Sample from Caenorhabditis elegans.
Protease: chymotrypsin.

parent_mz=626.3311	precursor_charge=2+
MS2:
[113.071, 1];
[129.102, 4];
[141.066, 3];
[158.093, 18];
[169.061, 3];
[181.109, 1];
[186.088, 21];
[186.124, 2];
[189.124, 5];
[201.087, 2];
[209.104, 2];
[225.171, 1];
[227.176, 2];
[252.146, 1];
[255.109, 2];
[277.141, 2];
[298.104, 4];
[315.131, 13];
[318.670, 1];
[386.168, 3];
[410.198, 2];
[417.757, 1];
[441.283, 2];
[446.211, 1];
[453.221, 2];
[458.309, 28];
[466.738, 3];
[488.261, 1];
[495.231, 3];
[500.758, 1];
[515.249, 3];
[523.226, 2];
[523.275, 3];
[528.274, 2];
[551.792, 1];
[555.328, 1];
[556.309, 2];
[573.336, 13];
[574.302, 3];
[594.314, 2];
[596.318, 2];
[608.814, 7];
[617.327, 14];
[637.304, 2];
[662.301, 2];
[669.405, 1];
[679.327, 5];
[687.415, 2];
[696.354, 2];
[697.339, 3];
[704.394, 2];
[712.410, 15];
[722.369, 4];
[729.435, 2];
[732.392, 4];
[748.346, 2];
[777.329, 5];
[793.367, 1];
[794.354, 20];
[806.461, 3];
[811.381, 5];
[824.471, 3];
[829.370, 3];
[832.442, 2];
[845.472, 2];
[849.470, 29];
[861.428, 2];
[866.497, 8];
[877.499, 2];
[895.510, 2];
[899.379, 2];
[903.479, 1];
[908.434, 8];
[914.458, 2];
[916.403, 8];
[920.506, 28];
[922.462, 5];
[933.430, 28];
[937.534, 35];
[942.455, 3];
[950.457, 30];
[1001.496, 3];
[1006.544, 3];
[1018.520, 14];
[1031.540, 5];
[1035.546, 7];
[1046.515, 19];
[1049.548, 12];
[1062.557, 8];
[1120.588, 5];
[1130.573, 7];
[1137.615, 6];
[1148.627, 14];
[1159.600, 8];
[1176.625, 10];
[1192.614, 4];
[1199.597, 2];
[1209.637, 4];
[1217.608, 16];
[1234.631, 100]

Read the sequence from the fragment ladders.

The uncharged mass of the precursor at m/z 626.3311 (2+) is 1250.648 Da.

Beginning at water plus a proton (19.018), read the y ions from the C-terminus:
y2 189.124: +170.106 = maybe A + V, or G + L/I; order not shown
y4 458.309: +269.185 = maybe L/I + R; order not shown
y5 573.336: +115.027 = D
y6 729.435: +156.099 = R
y7 866.497: +137.062 = H
y8 937.534: +71.037 = A
y10 1137.615: +200.081 = maybe A + E; order not shown
MH+ minus the last y ion: 114.04 = N

b ions, from the N-terminus, starting at a proton (1.007):
b2 186.088: +185.081 = maybe A + N, or G + Q; order not shown
b3 315.131: +129.043 = E
b4 386.168: +71.037 = A
b5 523.226: +137.058 = H
b6 679.327: +156.101 = R
b7 794.354: +115.027 = D
b8 950.457: +156.103 = R
b10 1176.625: +226.168 = a mass that would fit L/I + L/I
From the last b ion to the whole peptide (MH+, less water): 57.02 = G

Across the two ladders, b 186.088 to the complement of y 1137.615: 71.04 = A
Across the two ladders, b 950.457 to the complement of y 189.124: 113.08 = L/I
Across the two ladders, b 1176.625 to the complement of y 189.124: 113.09 = L/I

The matching sequence is NAEAHRDRILG, which has a calculated mass of 1250.648 Da. The ladders do not distinguish L from I.

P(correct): 99%
Peaks accounted for: 189.124 [y2+]; 458.309 [y4+]; 573.336 [y5+]; 729.435 [y6+]; 866.497 [y7+]; 937.534 [y8+]; 1137.615 [y10+]; 186.088 [b2+]; 315.131 [b3+]; 386.168 [b4+]; 523.226 [b5+]; 679.327 [b6+]; 794.354 [b7+]; 950.457 [b8+]; 1176.625 [b10+]; 441.283 [y4-NH3+]; 555.328 [y5-H2O+]; 556.309 [y5-NH3+]; 712.410 [y6-NH3+]; 849.470 [y7-NH3+]; 920.506 [y8-NH3+]; 1049.548 [y9-NH3+]; 1120.588 [y10-NH3+]; 169.061 [b2-NH3+]; 298.104 [b3-NH3+]; 662.301 [b6-NH3+]; 777.329 [b7-NH3+]; 933.430 [b8-NH3+]; 1046.515 [b9-NH3+]; 1159.600 [b10-NH3+]; 158.093 [a2+]; 495.231 [a5+]; 922.462 [a8+]; 1148.627 [a10+]; 617.327 [precursor-H2O++]; 181.109 [int(AH-CO)]; 201.087 [int(AE)]; 209.104 [int(AH)]; 227.176 [int(IL)]